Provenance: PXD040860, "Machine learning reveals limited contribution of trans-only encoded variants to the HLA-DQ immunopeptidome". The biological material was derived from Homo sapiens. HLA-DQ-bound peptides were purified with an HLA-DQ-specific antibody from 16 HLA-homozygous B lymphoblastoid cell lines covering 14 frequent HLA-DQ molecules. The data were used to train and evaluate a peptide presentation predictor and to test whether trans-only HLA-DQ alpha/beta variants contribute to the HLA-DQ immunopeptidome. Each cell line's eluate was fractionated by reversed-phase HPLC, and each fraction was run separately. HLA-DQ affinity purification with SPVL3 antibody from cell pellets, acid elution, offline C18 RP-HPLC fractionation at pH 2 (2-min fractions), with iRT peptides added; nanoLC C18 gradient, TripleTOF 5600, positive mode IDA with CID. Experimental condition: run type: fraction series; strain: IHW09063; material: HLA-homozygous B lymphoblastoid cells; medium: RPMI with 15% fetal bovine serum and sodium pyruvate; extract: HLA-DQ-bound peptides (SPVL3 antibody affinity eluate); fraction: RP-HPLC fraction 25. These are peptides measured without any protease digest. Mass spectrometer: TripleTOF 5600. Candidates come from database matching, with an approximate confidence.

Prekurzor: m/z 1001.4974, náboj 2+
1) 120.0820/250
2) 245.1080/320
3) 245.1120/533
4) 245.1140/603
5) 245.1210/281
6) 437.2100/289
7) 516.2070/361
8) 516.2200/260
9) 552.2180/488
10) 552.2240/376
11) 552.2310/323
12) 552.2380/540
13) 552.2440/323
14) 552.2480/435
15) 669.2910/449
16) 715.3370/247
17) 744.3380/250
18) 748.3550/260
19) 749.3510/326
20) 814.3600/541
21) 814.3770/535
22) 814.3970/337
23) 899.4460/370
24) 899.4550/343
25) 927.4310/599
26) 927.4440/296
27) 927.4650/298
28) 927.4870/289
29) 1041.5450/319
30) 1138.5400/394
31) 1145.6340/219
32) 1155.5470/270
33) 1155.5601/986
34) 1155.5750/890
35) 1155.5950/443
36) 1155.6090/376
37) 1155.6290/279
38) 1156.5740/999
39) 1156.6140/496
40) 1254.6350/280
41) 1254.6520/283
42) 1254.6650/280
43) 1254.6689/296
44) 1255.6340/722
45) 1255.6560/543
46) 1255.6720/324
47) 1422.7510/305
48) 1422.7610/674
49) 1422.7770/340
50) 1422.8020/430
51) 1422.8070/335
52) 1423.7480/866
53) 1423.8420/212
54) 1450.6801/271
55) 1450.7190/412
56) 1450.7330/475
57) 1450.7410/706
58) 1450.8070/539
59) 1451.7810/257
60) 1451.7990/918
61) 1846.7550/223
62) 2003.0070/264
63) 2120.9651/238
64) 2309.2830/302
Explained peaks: 552.2310 is y5 | 748.3550 is y7 +PV | 516.2070 is b4 | 814.3770 is b7 +NIA | 927.4440 is b8 +I | 1155.5601 is b10 +ID | 1254.6350 is b11 +V | 1450.7410 is b13 +PV | 1138.5400 is b10-17 | 899.4550 is a8 | 1422.7610 is a13 | 120.0820 is immonium F
Rank 1: REDDNIAIIDVPVPSFSD
How sure: fairly confident, 90%
Other candidates: -
Modified residues: none | Intensity explained: 20% | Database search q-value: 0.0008 | Taxon: Homo sapiens | Observed mass: 2000.980 Da | Order taken from the database: R1-D4, N5-A7, I9-D10, P12-V13, P14-D18